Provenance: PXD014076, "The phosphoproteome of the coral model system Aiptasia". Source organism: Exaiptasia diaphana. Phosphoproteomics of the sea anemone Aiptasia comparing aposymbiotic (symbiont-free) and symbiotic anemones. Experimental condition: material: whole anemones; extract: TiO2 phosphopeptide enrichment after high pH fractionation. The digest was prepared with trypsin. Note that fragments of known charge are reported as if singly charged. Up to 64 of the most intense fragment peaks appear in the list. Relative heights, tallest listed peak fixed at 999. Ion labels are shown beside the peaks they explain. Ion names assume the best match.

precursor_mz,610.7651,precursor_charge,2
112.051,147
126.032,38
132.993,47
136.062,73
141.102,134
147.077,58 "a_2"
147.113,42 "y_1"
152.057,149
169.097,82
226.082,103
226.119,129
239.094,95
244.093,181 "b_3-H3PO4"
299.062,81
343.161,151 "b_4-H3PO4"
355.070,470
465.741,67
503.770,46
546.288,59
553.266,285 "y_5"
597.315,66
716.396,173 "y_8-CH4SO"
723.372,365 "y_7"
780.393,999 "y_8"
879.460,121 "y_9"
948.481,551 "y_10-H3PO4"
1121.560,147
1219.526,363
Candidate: SSS[+79.9663]VGGLSTM[+15.9949]AK
Confidence: uncertain, 50%
Other contenders: S[+79.9663]SSVGGLSTM[+15.9949]AK [outside chance, 30%]; SS[+79.9663]SVGGLSTM[+15.9949]AK [outside chance, 20%]
Taxon: Exaiptasia diaphana